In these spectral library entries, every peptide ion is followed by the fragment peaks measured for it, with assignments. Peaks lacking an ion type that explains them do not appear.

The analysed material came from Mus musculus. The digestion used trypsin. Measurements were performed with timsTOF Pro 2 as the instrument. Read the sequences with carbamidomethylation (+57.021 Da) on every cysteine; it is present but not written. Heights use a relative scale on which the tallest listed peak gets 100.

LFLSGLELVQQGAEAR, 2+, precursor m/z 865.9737
261.1564|20% <b2>
371.2263|54% <LSGL internal>
374.2427|40% <b3>
461.2753|25% <b4>
503.2482|17% <y5>
631.3145|53% <y6>
631.3757|52% <b6>
741.3578|17% <y7-H2O>
759.3738|100% <y7>
858.4464|94% <y8>
971.5269|93% <y9>
1100.5687|88% <y10>
1213.6613|22% <y11>
1270.6783|45% <y12>
1271.6777|50% <y12 M+1>
1357.7002|36% <y13>
Confidence: 99%

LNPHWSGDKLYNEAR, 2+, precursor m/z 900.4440
235.1171|8% <PH internal>
246.1525|4% <y2>
375.1983|2% <y3>
434.2494|14% <a4>
445.2192|3% <b4-NH3>
462.2441|6% <b4>
648.3212|11% <b5>
652.3102|4% <y5>
669.8348|2% <y11(2+)>
735.3476|4% <b6>
738.3492|10% <y12(2+)>
765.3920|5% <y6>
778.3749|8% <y13-NH3(2+)>
786.8806|71% <y13(2+)>
787.3845|100% <y13(2+) M+1>
843.9052|9% <y14(2+)>
891.4270|3% <precursor-H2O(2+)>
891.9243|9% <precursor-NH3(2+)>
893.4847|15% <y7>
907.4059|5% <b8>
1035.5004|3% <b9>
1065.5337|10% <y9>
1066.5459|11% <y9 M+1>
1152.5608|21% <y10>
1338.6422|12% <y11>
1475.7085|3% <y12>
Confidence: 99%

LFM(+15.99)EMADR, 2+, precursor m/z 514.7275
290.1456|9% <y2>
361.1838|9% <y3>
492.2211|31% <y4>
603.2549|23% <y5-H2O>
621.2626|64% <y5>
704.3001|100% <y6-CH4SO>
768.2919|18% <y6>
851.3682|22% <y7-CH4SO>
915.3732|22% <y7>
Confidence: 99%